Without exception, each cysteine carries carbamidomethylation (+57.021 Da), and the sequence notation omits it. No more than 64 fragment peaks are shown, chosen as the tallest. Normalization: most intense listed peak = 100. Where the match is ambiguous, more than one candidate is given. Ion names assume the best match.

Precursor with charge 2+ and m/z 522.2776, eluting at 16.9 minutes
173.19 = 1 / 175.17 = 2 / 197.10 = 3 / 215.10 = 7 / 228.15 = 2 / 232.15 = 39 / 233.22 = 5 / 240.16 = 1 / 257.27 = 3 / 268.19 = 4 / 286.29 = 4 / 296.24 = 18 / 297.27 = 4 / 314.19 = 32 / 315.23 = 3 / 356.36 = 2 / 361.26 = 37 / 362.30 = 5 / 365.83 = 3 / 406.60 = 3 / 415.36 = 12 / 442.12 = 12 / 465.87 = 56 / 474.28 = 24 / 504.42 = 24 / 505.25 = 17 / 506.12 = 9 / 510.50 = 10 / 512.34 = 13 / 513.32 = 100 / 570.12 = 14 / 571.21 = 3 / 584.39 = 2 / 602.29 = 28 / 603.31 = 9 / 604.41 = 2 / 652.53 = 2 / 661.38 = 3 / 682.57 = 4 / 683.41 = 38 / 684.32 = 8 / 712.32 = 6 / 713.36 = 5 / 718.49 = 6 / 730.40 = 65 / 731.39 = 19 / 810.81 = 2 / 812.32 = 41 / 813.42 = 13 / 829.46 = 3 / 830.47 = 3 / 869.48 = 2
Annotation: 175.17: y1 +R, 361.26: y3 +GE, 474.28: y4 +L, 731.39: y7 +TVG, 683.41: b7, 869.48: b9 +GE, 296.24: b3-17, 362.30: y3 M+1, 684.32: b7 M+1
Proposed peptides:
1. TPNTVGLGER - strong
Modifications: none | Calculated monoisotopic mass: 1042.5407 Da | Error: -0.1 ppm | Matched intensity: 21% | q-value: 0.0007 | Neutral mass: 1042.541 Da | Residues the ladder does not order: T1-N3, T4-G6, G8-E9

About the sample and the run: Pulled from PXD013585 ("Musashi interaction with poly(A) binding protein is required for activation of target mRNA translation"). The origin of the sample is Xenopus laevis. Experimental condition: material: oocytes; extract: glutathione pull-down, in-gel tryptic digest. Proteolysis was carried out with trypsin. Instrument used: LTQ Orbitrap Velos. Low-resolution MS/MS; allow 0.5 m/z on fragment masses.